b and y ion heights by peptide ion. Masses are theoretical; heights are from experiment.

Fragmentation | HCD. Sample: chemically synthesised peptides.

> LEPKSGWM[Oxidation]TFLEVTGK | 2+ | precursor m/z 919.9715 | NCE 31
798.908 1000 <y14²⁺> / 305.182 180 <y3> / 1371.661 180 <y12> / 204.134 110 <y2> / 404.250 80 <y4> / 243.134 70 <b2> / 750.382 70 <y13²⁺> / 1284.629 70 <y11> /
533.293 60 <y5> / 1193.566 60 <b10> / 147.113 50 <y1> / 646.377 50 <y6> / 894.493 50 <y8> / 1596.809 40 <y14> / 555.314 30 <b5> / 597.287 30 <b10²⁺> /
793.445 30 <y7> / 1041.529 30 <y9> / 1435.693 30 <b12> / 798.414 20 <b7> / 863.429 20 <y15²⁺> / 1227.608 20 <y10> / 1499.756 20 <y13> / 612.335 10 <b6> /
1534.761 10 <b13>

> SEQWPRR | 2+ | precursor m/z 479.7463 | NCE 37
175.119 1000 <y1> / 217.082 479 <b2> / 371.709 448 <y5²⁺> / 428.273 427 <y3> / 345.140 375 <b3> / 307.680 156 <y4²⁺> / 436.230 135 <y6²⁺> / 614.352 135 <y4> /
784.374 125 <b6> / 531.220 73 <b4> / 742.411 73 <y5> / 331.220 21 <y2>

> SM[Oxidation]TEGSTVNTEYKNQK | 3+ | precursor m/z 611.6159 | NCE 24
799.886 1000 <y14²⁺> / 684.841 302 <y12²⁺> / 235.075 267 <b2> / 749.363 244 <y13²⁺> / 336.122 70 <b3> / 656.331 47 <y11²⁺> / 680.373 35 <y5> / 1024.506 35 <y8> /
389.214 23 <y3> / 465.165 23 <b4> / 562.291 23 <y9²⁺> / 612.815 23 <y10²⁺> / 910.463 23 <y7> / 147.113 12 <y1> / 512.757 12 <y8²⁺> / 809.415 12 <y6>

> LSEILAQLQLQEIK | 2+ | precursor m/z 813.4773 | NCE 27
1070.620 1000 <y9> / 1183.704 650 <y10> / 330.166 530 <b3> / 443.250 480 <b4> / 999.583 470 <y8> / 871.525 360 <y7> / 758.441 290 <y6> / 630.382 180 <y5> /
517.298 150 <y4> / 556.334 140 <b5> / 389.239 130 <y3> / 147.113 120 <y1> / 1296.789 120 <y11> / 260.197 110 <y2> / 755.430 110 <b7> / 627.371 90 <b6> /
201.123 80 <b2> / 868.514 80 <b8> / 592.356 40 <y10²⁺> / 996.572 40 <b9> / 1109.656 40 <b10> / 648.898 30 <y11²⁺> / 1366.758 30 <b12> / 1425.831 30 <y12> /
535.814 20 <y9²⁺> / 713.419 20 <y12²⁺> / 1237.715 20 <b11> / 1479.842 20 <b13> / 1512.863 20 <y13>

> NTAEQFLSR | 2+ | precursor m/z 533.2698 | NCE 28
850.442 1000 <y7> / 779.405 630 <y6> / 216.098 470 <b2> / 650.362 400 <y5> / 522.303 280 <y4> / 262.151 160 <y2> / 375.235 130 <y3> / 287.135 70 <b3> /
416.178 50 <b4> / 476.248 50 <y8²⁺> / 175.119 40 <y1> / 951.489 30 <y8> / 325.685 20 <y5²⁺> / 390.206 20 <y6²⁺> / 425.725 10 <y7²⁺> / 691.305 10 <b6>

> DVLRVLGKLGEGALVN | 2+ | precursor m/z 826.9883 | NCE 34
696.440 1000 <b6> / 711.427 377 <b14²⁺> / 881.557 377 <b8> / 654.885 325 <b13²⁺> / 753.462 325 <b7> / 760.962 299 <b15²⁺> / 484.288 273 <b4> / 583.356 247 <b5> /
232.129 221 <y2> / 994.641 221 <b9> / 133.061 169 <y1> / 215.103 169 <b2> / 1180.705 130 <b11> / 590.856 91 <b11²⁺> / 619.367 91 <b12²⁺> / 497.824 78 <b9²⁺> /
769.475 65 <y15²⁺> / 1051.662 65 <b10> / 1308.763 65 <b13> / 526.335 52 <b10²⁺> / 328.187 39 <b3> / 345.213 39 <y3> / 957.536 39 <y10> / 1237.726 39 <b12> /
659.336 26 <y7> / 772.420 26 <y8> / 1421.848 26 <b14> / 441.282 13 <b8²⁺> / 900.515 13 <y9> / 1070.620 13 <y11>

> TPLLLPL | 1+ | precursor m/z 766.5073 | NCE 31
425.276 1000 <b4> / 312.192 560 <b3> / 538.360 420 <b5> / 229.155 230 <y2> / 342.239 80 <y3> / 199.108 40 <b2>

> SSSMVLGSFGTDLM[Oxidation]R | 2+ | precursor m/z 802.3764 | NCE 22
999.456 1000 <y9> / 1112.541 600 <y10> / 708.334 350 <y6> / 492.212 330 <b5> / 605.296 240 <b6> / 855.403 240 <y7> / 942.435 210 <y8> / 749.350 160 <b8> /
1211.609 130 <y11> / 393.144 120 <b4> / 651.313 80 <y5> / 550.265 70 <y4> / 662.318 70 <b7> / 606.308 60 <y11²⁺> / 896.418 60 <b9> / 175.119 40 <y1> /
556.774 40 <y10²⁺> / 671.828 40 <y12²⁺> / 715.344 40 <y13²⁺> / 953.440 40 <b10> / 262.103 20 <b3> / 500.232 10 <y9²⁺>